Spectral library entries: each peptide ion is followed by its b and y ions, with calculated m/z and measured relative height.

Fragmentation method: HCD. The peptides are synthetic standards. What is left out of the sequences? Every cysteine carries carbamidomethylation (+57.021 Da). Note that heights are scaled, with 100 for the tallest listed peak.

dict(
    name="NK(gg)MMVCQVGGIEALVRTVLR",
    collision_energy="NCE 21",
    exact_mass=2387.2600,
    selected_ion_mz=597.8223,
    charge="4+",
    peaks={1006.427: (8, "b7"), 878.368: (3, "b6"), 835.972: (3, "y15++"), 755.957: (11, "y14++"), 718.337: (8, "b5"), 691.928: (23, "y13++"), 678.034: (7, "y18+++"), 642.393: (100, "y12++"), 619.269: (2, "b4"), 613.883: (11, "y11++"), 581.762: (2, "b9++"), 557.651: (5, "y15+++"), 553.251: (16, "b8++"), 528.830: (4, "y9++"), 504.307: (2, "y14+++"), 503.717: (14, "b7++"), 488.229: (2, "b3"), 461.621: (4, "y13+++"), 439.688: (5, "b6++"), 357.188: (4, "b2")}
)

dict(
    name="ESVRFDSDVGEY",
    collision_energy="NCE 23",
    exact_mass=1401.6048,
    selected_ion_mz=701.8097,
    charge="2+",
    peaks={1221.538: (66, "b11"), 1092.496: (58, "b10"), 1035.474: (100, "b9"), 936.406: (48, "b8"), 821.379: (8, "b7"), 734.347: (7, "b6"), 619.320: (3, "b5"), 611.273: (53, "b11++"), 546.751: (25, "b10++"), 518.241: (9, "b9++"), 472.251: (5, "b4"), 468.707: (9, "b8++"), 467.214: (5, "y4"), 368.145: (25, "y3"), 311.124: (7, "y2"), 182.081: (88, "y1")}
)

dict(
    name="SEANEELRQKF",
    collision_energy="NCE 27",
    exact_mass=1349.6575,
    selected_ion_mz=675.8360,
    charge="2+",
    peaks={1134.590: (42, "y9"), 1063.553: (42, "y8"), 949.510: (33, "y7"), 929.432: (33, "b8"), 820.468: (42, "y6"), 691.425: (33, "y5"), 632.320: (8, "y10++"), 593.297: (42, "b10++"), 578.341: (25, "y4"), 567.799: (100, "y9++"), 532.280: (25, "y8++"), 531.205: (17, "b5"), 402.162: (8, "b4"), 294.181: (33, "y2"), 288.119: (33, "b3"), 217.082: (83, "b2")}
)